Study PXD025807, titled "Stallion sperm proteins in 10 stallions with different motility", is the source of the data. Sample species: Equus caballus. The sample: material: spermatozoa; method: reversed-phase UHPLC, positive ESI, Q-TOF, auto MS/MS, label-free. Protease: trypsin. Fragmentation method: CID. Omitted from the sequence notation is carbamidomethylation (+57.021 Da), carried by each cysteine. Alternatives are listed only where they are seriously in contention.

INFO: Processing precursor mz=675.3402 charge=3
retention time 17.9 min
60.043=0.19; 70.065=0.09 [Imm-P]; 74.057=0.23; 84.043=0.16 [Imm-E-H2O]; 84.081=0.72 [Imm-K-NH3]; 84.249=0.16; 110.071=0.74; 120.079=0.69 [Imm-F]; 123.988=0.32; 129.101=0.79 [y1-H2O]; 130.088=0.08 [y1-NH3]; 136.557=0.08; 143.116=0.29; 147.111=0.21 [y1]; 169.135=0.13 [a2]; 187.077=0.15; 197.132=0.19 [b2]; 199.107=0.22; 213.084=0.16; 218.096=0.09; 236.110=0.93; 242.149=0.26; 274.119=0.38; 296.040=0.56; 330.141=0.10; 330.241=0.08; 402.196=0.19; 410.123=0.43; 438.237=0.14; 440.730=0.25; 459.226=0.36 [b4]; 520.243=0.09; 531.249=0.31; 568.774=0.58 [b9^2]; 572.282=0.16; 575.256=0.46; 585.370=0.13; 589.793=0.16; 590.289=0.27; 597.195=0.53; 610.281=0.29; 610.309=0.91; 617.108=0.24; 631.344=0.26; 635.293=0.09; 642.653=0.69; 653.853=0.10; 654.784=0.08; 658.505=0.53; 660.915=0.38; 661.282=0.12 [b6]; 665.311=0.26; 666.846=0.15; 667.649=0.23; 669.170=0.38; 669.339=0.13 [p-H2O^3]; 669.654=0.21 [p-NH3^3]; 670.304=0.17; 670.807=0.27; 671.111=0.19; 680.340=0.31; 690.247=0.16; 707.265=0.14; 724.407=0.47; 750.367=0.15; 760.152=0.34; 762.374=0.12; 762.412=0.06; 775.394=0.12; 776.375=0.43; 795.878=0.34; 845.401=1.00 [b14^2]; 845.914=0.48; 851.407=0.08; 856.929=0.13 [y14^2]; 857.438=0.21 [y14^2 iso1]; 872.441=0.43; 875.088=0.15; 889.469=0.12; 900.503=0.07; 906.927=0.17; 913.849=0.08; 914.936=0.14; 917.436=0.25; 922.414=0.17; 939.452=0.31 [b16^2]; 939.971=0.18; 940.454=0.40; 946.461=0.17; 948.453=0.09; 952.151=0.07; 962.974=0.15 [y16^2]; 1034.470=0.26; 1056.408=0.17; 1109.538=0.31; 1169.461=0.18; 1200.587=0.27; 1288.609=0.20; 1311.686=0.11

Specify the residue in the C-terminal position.
Lysine, written K.

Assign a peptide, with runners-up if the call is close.
VPDFSDYRRPEVLDSTK
Est. probability: 99%

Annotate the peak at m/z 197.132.
m/z 197.132 is b2: the first 2 residues (VP), charge 1+.

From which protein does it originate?
Cytochrome b-c1 complex subunit Rieske, mitochondrial (UQCRFS1, F6QGE9), residues 85 to 101; number of other genes with the same peptide: 1.

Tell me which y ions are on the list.
y1, y14 and y16.